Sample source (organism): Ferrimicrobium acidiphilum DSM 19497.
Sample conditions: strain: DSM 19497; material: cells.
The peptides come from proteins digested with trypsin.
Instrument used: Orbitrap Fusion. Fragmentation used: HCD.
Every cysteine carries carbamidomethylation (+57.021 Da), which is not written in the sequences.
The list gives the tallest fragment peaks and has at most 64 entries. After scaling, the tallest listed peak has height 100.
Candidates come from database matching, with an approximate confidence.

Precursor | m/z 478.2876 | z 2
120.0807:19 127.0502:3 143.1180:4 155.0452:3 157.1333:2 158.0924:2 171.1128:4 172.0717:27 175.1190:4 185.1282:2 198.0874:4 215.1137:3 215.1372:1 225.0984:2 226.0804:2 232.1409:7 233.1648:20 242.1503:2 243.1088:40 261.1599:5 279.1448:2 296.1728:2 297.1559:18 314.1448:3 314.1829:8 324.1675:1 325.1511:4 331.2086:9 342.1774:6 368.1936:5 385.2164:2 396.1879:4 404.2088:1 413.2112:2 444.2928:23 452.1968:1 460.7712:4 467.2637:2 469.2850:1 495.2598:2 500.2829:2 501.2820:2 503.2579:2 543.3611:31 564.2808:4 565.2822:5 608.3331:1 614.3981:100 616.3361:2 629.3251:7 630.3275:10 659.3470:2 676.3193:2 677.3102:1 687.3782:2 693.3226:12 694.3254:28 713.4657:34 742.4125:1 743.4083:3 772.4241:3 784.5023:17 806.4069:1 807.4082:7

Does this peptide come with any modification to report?
Negative.

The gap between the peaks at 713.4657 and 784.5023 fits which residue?
The two peaks differ by 71.0366; this matches alanine (A), residue mass 71.0371.

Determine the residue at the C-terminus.
Arginine, i.e. R.

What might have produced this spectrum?
GNAVAVLVGR
Confidence: firm, 99%

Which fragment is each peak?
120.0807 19 ?
127.0502 3 ?
143.1180 4 internal-AV-CO
155.0452 3 b2-NH3
157.1333 2 ?
158.0924 2 y1-NH3
171.1128 4 internal-AV
172.0717 27 b2
175.1190 4 y1
185.1282 2 ?
198.0874 4 ?
215.1137 3 a3
215.1372 1 ?
225.0984 2 b3-H2O
226.0804 2 b3-NH3
232.1409 7 y2
233.1648 20 ?
242.1503 2 internal-AVA
243.1088 40 b3
261.1599 5 ?
279.1448 2 ?
296.1728 2 ?
297.1559 18 ?
314.1448 3 ?
314.1829 8 y3-NH3
324.1675 1 b4-H2O
325.1511 4 b4-NH3
331.2086 9 y3
342.1774 6 b4
368.1936 5 ?
385.2164 2 a5
396.1879 4 b5-NH3
404.2088 1 ?
413.2112 2 b5
444.2928 23 y4
452.1968 1 ?
460.7712 4 ?
467.2637 2 ?
469.2850 1 precursor-H2O++
495.2598 2 b6-NH3
500.2829 2 ?
501.2820 2 ?
503.2579 2 ?
543.3611 31 y5
564.2808 4 ?
565.2822 5 ?
608.3331 1 ?
614.3981 100 y6
616.3361 2 ?
629.3251 7 ?
630.3275 10 ?
659.3470 2 ?
676.3193 2 ?
677.3102 1 ?
687.3782 2 ?
693.3226 12 ?
694.3254 28 ?
713.4657 34 y7
742.4125 1 ?
743.4083 3 ?
772.4241 3 ?
784.5023 17 y8
806.4069 1 ?
807.4082 7 ?